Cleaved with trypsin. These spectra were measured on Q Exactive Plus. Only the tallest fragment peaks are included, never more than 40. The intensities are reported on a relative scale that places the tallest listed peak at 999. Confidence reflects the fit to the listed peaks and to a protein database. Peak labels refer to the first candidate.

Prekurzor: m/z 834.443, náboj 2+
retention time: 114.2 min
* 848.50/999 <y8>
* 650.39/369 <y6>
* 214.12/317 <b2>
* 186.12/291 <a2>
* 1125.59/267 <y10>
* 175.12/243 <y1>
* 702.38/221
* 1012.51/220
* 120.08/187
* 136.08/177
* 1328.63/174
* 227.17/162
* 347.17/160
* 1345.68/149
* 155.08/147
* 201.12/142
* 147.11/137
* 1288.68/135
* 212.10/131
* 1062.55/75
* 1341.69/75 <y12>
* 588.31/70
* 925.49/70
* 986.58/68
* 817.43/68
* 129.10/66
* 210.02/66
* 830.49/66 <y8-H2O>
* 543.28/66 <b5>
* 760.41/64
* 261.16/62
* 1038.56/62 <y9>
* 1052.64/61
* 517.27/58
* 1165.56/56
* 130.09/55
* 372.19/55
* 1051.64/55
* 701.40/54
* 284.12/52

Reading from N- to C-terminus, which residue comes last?
Arginine (R).

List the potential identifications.
NVLDTSW(+3.99)PTPPPALR
Assignment confidence: 0.90

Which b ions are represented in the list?
b2 and b5.

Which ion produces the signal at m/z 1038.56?
m/z 1038.56 is due to y9, that is, the last 9 residues (WPTPPPALR), charge 1+.

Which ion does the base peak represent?
m/z 848.50 is labelled y8, which refers to the last 8 residues (PTPPPALR), charge 1+.

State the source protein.
Unconventional myosin-Ic (Myo1c, Q9WTI7), residues 827 to 841.